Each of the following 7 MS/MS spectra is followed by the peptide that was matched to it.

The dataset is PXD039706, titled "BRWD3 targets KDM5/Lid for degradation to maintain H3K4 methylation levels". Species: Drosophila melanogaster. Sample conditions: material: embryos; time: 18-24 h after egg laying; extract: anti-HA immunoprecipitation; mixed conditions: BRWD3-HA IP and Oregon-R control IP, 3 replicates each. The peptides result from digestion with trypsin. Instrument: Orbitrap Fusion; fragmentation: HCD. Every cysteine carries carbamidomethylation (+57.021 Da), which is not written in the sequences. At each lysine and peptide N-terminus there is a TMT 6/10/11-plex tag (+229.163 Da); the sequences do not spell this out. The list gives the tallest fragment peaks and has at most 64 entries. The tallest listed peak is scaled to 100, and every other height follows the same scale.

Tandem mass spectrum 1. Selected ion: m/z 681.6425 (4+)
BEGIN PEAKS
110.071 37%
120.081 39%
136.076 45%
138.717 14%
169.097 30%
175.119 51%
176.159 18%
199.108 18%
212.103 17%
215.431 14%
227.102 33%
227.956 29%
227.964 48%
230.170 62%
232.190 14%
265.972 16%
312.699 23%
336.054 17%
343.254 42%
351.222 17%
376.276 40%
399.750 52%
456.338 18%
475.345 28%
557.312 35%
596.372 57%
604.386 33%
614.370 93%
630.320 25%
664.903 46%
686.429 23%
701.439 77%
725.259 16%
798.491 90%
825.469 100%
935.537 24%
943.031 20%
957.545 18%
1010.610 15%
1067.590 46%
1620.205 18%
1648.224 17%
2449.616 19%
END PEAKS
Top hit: LVGDPNLEFVAM(+15.99)PALLPPEVK [high]
Protein: GTP-binding nuclear protein Ran (Ran, Q9VZ23); Residues the ladder does not order: V2-D4, P5-N6, L7-E8, F9-L16
Annotation:
BEGIN PEAKS
110.071 37% [unknown]
120.081 39% [Imm-F]
136.076 45% [unknown]
138.717 14% [unknown]
169.097 30% [int(PA)]
175.119 51% [unknown]
176.159 18% [unknown]
199.108 18% [int(PE-CO)]
212.103 17% [int(PN)]
215.431 14% [unknown]
227.102 33% [int(PE)]
227.956 29% [unknown]
227.964 48% [unknown]
230.170 62% [whole tag]
232.190 14% [unknown]
265.972 16% [unknown]
312.699 23% [unknown]
336.054 17% [unknown]
343.254 42% [b1]
351.222 17% [y4^2+]
376.276 40% [y1]
399.750 52% [y5^2+]
456.338 18% [unknown]
475.345 28% [y2]
557.312 35% [unknown]
596.372 57% [unknown]
604.386 33% [y3]
614.370 93% [b4]
630.320 25% [unknown]
664.903 46% [unknown]
686.429 23% [unknown]
701.439 77% [y4]
725.259 16% [unknown]
798.491 90% [y5]
825.469 100% [b6]
935.537 24% [unknown]
943.031 20% [unknown]
957.545 18% [unknown]
1010.610 15% [unknown]
1067.590 46% [b8]
1620.205 18% [unknown]
1648.224 17% [unknown]
2449.616 19% [unknown]
END PEAKS

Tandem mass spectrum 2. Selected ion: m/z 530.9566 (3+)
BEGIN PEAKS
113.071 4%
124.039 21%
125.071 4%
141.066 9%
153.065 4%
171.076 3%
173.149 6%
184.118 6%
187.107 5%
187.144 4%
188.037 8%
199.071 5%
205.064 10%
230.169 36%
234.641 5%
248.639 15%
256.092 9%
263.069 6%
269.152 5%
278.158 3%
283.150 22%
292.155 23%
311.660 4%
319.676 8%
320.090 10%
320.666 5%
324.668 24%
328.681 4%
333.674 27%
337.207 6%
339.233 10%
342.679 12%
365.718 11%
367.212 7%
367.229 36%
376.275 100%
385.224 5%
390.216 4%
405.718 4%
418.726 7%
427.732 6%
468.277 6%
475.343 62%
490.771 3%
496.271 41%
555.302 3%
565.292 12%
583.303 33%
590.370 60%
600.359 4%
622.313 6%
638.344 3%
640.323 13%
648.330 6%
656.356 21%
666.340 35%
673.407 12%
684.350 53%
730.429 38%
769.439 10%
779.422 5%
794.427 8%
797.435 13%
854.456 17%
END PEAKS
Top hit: HESTLGM(+15.99)DVK [very high]
Residues the ladder does not order: none
Annotation:
BEGIN PEAKS
113.071 4% [unknown]
124.039 21% [unknown]
125.071 4% [unknown]
141.066 9% [unknown]
153.065 4% [unknown]
171.076 3% [unknown]
173.149 6% [unknown]
184.118 6% [b1^2+]
187.107 5% [unknown]
187.144 4% [unknown]
188.037 8% [unknown]
199.071 5% [unknown]
205.064 10% [int(GM(+15.99))]
230.169 36% [whole tag]
234.641 5% [unknown]
248.639 15% [b2^2+]
256.092 9% [unknown]
263.069 6% [int(M(+15.99)D)]
269.152 5% [unknown]
278.158 3% [unknown]
283.150 22% [b3-H2O^2+]
292.155 23% [b3^2+]
311.660 4% [unknown]
319.676 8% [unknown]
320.090 10% [int(GM(+15.99)D)]
320.666 5% [unknown]
324.668 24% [unknown]
328.681 4% [unknown]
333.674 27% [b4-H2O^2+]
337.207 6% [unknown]
339.233 10% [a1]
342.679 12% [b4^2+]
365.718 11% [unknown]
367.212 7% [unknown]
367.229 36% [b1]
376.275 100% [y1]
385.224 5% [unknown]
390.216 4% [b5-H2O^2+]
405.718 4% [unknown]
418.726 7% [b6-H2O^2+]
427.732 6% [b6^2+]
468.277 6% [a2]
475.343 62% [y2]
490.771 3% [unknown]
496.271 41% [b2]
555.302 3% [a3]
565.292 12% [b3-H2O]
583.303 33% [b3]
590.370 60% [y3]
600.359 4% [unknown]
622.313 6% [unknown]
638.344 3% [unknown]
640.323 13% [unknown]
648.330 6% [unknown]
656.356 21% [a4]
666.340 35% [b4-H2O]
673.407 12% [y4-CH4SO]
684.350 53% [b4]
730.429 38% [y5-CH4SO]
769.439 10% [a5]
779.422 5% [b5-H2O]
794.427 8% [y5]
797.435 13% [b5]
854.456 17% [b6]
END PEAKS

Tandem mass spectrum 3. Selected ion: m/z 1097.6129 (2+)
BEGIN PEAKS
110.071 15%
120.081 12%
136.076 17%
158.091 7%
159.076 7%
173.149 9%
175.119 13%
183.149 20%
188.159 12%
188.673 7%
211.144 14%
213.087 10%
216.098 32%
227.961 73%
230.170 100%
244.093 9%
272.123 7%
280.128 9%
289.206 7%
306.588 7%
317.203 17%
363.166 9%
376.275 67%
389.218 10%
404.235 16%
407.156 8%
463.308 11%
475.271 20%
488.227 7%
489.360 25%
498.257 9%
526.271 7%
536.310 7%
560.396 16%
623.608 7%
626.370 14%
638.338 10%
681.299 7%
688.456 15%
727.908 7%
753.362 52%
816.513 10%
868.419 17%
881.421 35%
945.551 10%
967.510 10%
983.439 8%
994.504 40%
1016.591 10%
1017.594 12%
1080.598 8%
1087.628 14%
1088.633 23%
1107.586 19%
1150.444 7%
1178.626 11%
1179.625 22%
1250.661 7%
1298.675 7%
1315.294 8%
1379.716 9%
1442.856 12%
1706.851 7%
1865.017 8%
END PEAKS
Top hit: SSAYDQLIAAEQQAIK [very high]
Protein: Staphylococcal nuclease domain-containing protein 1 (Tudor-SN, Q9W0S7); Residues the ladder does not order: none
Annotation:
BEGIN PEAKS
110.071 15% [unknown]
120.081 12% [unknown]
136.076 17% [Imm-Y]
158.091 7% [unknown]
159.076 7% [unknown]
173.149 9% [unknown]
175.119 13% [unknown]
183.149 20% [unknown]
188.159 12% [unknown]
188.673 7% [unknown]
211.144 14% [unknown]
213.087 10% [unknown]
216.098 32% [unknown]
227.961 73% [unknown]
230.170 100% [whole tag]
244.093 9% [unknown]
272.123 7% [int(AAE)]
280.128 9% [unknown]
289.206 7% [a1]
306.588 7% [unknown]
317.203 17% [b1]
363.166 9% [unknown]
376.275 67% [y1]
389.218 10% [unknown]
404.235 16% [b2]
407.156 8% [int(YDQ)]
463.308 11% [unknown]
475.271 20% [b3]
488.227 7% [unknown]
489.360 25% [y2]
498.257 9% [unknown]
526.271 7% [unknown]
536.310 7% [unknown]
560.396 16% [y3]
623.608 7% [unknown]
626.370 14% [unknown]
638.338 10% [b4]
681.299 7% [unknown]
688.456 15% [y4]
727.908 7% [unknown]
753.362 52% [b5]
816.513 10% [y5]
868.419 17% [unknown]
881.421 35% [b6]
945.551 10% [y6]
967.510 10% [unknown]
983.439 8% [unknown]
994.504 40% [b7]
1016.591 10% [y7]
1017.594 12% [y7 isotope]
1080.598 8% [unknown]
1087.628 14% [y8]
1088.633 23% [unknown]
1107.586 19% [b8]
1150.444 7% [unknown]
1178.626 11% [b9]
1179.625 22% [unknown]
1250.661 7% [unknown]
1298.675 7% [unknown]
1315.294 8% [unknown]
1379.716 9% [unknown]
1442.856 12% [unknown]
1706.851 7% [unknown]
1865.017 8% [unknown]
END PEAKS

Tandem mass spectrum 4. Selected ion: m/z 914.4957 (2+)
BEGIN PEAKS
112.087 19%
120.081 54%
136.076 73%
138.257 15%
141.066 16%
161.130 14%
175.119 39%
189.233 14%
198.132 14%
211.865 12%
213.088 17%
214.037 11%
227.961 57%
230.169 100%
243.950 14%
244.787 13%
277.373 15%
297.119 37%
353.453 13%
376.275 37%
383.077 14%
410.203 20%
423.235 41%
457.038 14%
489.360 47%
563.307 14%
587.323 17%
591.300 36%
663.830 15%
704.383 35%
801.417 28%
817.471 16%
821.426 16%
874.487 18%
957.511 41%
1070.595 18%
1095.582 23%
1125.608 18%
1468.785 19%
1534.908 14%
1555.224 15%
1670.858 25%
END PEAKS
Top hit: MTELLGLGFVDTFR [high]
Protein: Recombination repair protein 1 (Rrp1, P27864); Residues the ladder does not order: M1-E3, L7-D11, T12-F13
Annotation:
BEGIN PEAKS
112.087 19% [Imm-R-NH3]
120.081 54% [Imm-F]
136.076 73% [unknown]
138.257 15% [unknown]
141.066 16% [unknown]
161.130 14% [unknown]
175.119 39% [y1]
189.233 14% [unknown]
198.132 14% [unknown]
211.865 12% [unknown]
213.088 17% [unknown]
214.037 11% [unknown]
227.961 57% [unknown]
230.169 100% [whole tag]
243.950 14% [unknown]
244.787 13% [unknown]
277.373 15% [unknown]
297.119 37% [unknown]
353.453 13% [unknown]
376.275 37% [unknown]
383.077 14% [unknown]
410.203 20% [unknown]
423.235 41% [y3]
457.038 14% [unknown]
489.360 47% [unknown]
563.307 14% [a3]
587.323 17% [unknown]
591.300 36% [b3]
663.830 15% [unknown]
704.383 35% [b4]
801.417 28% [unknown]
817.471 16% [b5]
821.426 16% [unknown]
874.487 18% [b6]
957.511 41% [unknown]
1070.595 18% [unknown]
1095.582 23% [unknown]
1125.608 18% [unknown]
1468.785 19% [unknown]
1534.908 14% [unknown]
1555.224 15% [unknown]
1670.858 25% [unknown]
END PEAKS

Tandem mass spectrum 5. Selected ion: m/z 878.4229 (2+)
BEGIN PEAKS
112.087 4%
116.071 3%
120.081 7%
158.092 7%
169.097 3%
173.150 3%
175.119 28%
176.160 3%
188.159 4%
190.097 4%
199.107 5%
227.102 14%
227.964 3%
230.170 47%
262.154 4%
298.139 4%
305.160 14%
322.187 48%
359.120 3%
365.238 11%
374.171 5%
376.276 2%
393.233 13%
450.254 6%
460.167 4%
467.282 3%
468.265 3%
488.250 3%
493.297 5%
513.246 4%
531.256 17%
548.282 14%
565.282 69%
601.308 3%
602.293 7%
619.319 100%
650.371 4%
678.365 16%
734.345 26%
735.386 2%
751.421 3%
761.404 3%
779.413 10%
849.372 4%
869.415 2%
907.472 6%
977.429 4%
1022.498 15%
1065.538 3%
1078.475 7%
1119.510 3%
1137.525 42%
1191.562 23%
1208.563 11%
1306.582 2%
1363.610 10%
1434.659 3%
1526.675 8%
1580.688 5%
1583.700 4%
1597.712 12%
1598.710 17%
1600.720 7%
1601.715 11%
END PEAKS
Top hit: YGDITQDDAPEFR [very high]
Protein: Staphylococcal nuclease domain-containing protein 1 (Tudor-SN, Q9W0S7); Residues the ladder does not order: P10-E11
Annotation:
BEGIN PEAKS
112.087 4% [Imm-R-NH3]
116.071 3% [unknown]
120.081 7% [Imm-F]
158.092 7% [y1-NH3]
169.097 3% [int(AP)]
173.150 3% [unknown]
175.119 28% [y1]
176.160 3% [unknown]
188.159 4% [unknown]
190.097 4% [unknown]
199.107 5% [int(PE-CO)]
227.102 14% [int(PE)]
227.964 3% [unknown]
230.170 47% [whole tag]
262.154 4% [unknown]
298.139 4% [int(APE)]
305.160 14% [y2-NH3]
322.187 48% [y2]
359.120 3% [int(QDD)]
365.238 11% [a1]
374.171 5% [int(PEF)]
376.276 2% [unknown]
393.233 13% [b1]
450.254 6% [b2]
460.167 4% [int(TQDD)]
467.282 3% [unknown]
468.265 3% [unknown]
488.250 3% [unknown]
493.297 5% [unknown]
513.246 4% [unknown]
531.256 17% [y4-NH3]
548.282 14% [y4]
565.282 69% [b3]
601.308 3% [y5-H2O]
602.293 7% [y5-NH3]
619.319 100% [y5]
650.371 4% [a4]
678.365 16% [b4]
734.345 26% [y6]
735.386 2% [unknown]
751.421 3% [a5]
761.404 3% [b5-H2O]
779.413 10% [b5]
849.372 4% [y7]
869.415 2% [precursor-H2O^2+]
907.472 6% [b6]
977.429 4% [y8]
1022.498 15% [b7]
1065.538 3% [unknown]
1078.475 7% [y9]
1119.510 3% [b8-H2O]
1137.525 42% [b8]
1191.562 23% [y10]
1208.563 11% [b9]
1306.582 2% [y11]
1363.610 10% [y12]
1434.659 3% [b11]
1526.675 8% [unknown]
1580.688 5% [unknown]
1583.700 4% [unknown]
1597.712 12% [unknown]
1598.710 17% [unknown]
1600.720 7% [unknown]
1601.715 11% [unknown]
END PEAKS

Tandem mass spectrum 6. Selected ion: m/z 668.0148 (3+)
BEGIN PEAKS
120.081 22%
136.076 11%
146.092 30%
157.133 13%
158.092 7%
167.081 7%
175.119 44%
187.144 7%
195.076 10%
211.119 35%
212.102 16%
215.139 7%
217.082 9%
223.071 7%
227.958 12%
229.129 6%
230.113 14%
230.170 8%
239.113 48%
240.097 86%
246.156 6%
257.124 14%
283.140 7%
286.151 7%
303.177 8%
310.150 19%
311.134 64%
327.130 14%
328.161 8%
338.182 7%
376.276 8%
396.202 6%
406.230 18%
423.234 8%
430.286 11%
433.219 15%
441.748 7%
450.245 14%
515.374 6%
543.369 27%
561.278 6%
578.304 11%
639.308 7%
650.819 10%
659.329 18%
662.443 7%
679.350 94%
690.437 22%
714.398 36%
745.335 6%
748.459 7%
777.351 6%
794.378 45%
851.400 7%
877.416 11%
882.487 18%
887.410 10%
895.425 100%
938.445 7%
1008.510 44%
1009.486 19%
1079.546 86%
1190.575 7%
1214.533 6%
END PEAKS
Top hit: VTLFVPNDAAFMEYR [high]
Residues the ladder does not order: V1-T2, V5-D8, F11-E13
Annotation:
BEGIN PEAKS
120.081 22% [Imm-F]
136.076 11% [Imm-Y]
146.092 30% [unknown]
157.133 13% [unknown]
158.092 7% [y1-NH3]
167.081 7% [unknown]
175.119 44% [y1]
187.144 7% [unknown]
195.076 10% [unknown]
211.119 35% [unknown]
212.102 16% [unknown]
215.139 7% [unknown]
217.082 9% [unknown]
223.071 7% [unknown]
227.958 12% [unknown]
229.129 6% [unknown]
230.113 14% [unknown]
230.170 8% [whole tag]
239.113 48% [unknown]
240.097 86% [unknown]
246.156 6% [unknown]
257.124 14% [unknown]
283.140 7% [unknown]
286.151 7% [unknown]
303.177 8% [unknown]
310.150 19% [unknown]
311.134 64% [unknown]
327.130 14% [unknown]
328.161 8% [unknown]
338.182 7% [y2]
376.276 8% [unknown]
396.202 6% [unknown]
406.230 18% [unknown]
423.234 8% [unknown]
430.286 11% [b2]
433.219 15% [unknown]
441.748 7% [unknown]
450.245 14% [unknown]
515.374 6% [a3]
543.369 27% [b3]
561.278 6% [unknown]
578.304 11% [unknown]
639.308 7% [unknown]
650.819 10% [unknown]
659.329 18% [unknown]
662.443 7% [a4]
679.350 94% [unknown]
690.437 22% [b4]
714.398 36% [unknown]
745.335 6% [y5]
748.459 7% [unknown]
777.351 6% [unknown]
794.378 45% [unknown]
851.400 7% [unknown]
877.416 11% [unknown]
882.487 18% [unknown]
887.410 10% [y7]
895.425 100% [unknown]
938.445 7% [unknown]
1008.510 44% [unknown]
1009.486 19% [unknown]
1079.546 86% [unknown]
1190.575 7% [unknown]
1214.533 6% [unknown]
END PEAKS

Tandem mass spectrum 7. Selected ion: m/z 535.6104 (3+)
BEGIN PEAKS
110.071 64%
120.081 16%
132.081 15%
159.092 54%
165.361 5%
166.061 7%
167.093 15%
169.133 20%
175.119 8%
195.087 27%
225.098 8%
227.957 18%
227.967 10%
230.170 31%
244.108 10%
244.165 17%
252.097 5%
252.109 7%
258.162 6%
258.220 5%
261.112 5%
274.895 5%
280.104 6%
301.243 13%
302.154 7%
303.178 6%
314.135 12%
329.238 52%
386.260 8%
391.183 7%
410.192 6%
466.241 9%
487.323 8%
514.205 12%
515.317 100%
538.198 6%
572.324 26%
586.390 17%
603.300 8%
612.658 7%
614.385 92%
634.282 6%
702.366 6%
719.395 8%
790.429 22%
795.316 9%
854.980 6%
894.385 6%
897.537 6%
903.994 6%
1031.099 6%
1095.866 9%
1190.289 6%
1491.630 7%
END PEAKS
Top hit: VWVPVSHGHGWD [very high]
Residues the ladder does not order: H7-G8, H9-D12
Annotation:
BEGIN PEAKS
110.071 64% [Imm-H]
120.081 16% [unknown]
132.081 15% [unknown]
159.092 54% [Imm-W]
165.361 5% [unknown]
166.061 7% [unknown]
167.093 15% [int(HG-CO)]
169.133 20% [unknown]
175.119 8% [unknown]
195.087 27% [int(HG)]
225.098 8% [int(SH)]
227.957 18% [unknown]
227.967 10% [unknown]
230.170 31% [whole tag]
244.108 10% [int(GW)]
244.165 17% [unknown]
252.097 5% [unknown]
252.109 7% [int(GHG)]
258.162 6% [unknown]
258.220 5% [unknown]
261.112 5% [unknown]
274.895 5% [unknown]
280.104 6% [unknown]
301.243 13% [a1]
302.154 7% [unknown]
303.178 6% [unknown]
314.135 12% [unknown]
329.238 52% [b1]
386.260 8% [unknown]
391.183 7% [unknown]
410.192 6% [unknown]
466.241 9% [unknown]
487.323 8% [a2]
514.205 12% [y4]
515.317 100% [b2]
538.198 6% [unknown]
572.324 26% [unknown]
586.390 17% [a3]
603.300 8% [unknown]
612.658 7% [unknown]
614.385 92% [b3]
634.282 6% [unknown]
702.366 6% [unknown]
719.395 8% [unknown]
790.429 22% [unknown]
795.316 9% [y7]
854.980 6% [unknown]
894.385 6% [y8]
897.537 6% [b6]
903.994 6% [unknown]
1031.099 6% [unknown]
1095.866 9% [unknown]
1190.289 6% [unknown]
1491.630 7% [unknown]
END PEAKS